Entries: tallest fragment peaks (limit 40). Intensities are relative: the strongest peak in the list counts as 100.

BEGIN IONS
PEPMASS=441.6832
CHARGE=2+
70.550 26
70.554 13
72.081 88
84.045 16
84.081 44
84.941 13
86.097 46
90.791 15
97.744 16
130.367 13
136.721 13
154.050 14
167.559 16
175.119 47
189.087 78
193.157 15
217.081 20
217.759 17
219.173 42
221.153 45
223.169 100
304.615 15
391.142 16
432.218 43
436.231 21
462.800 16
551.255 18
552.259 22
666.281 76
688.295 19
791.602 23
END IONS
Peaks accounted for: 175.12 -> y1, 436.23 -> y3, 551.26 -> y4, 666.28 -> y5, 217.08 -> b2, 189.09 -> a2, 84.05 -> imm. E-H2O
Possible sequences:
  SEDDFNR: 98%
Mods: none; Chemical formula: C35H51N11O16; Bond coverage: 4 of 6; Residues the ladder does not order: S1-E2, F5-N6

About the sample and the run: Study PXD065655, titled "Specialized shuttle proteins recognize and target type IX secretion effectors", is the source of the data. The sample under study is from Flavobacterium johnsoniae. Sample conditions: strain: CJ1827 (streptomycin-resistant derivative of ATCC 17061); material: cell lysate; medium: Casitone Yeast Extract (CYE); extract: anti-GFP co-immunoprecipitation after DSSO cross-linking. Proteolytic enzyme: trypsin. Instrument for these spectra: Q Exactive Plus. Multiply charged fragments may be listed at their singly charged m/z, since the data were charge-deconvoluted.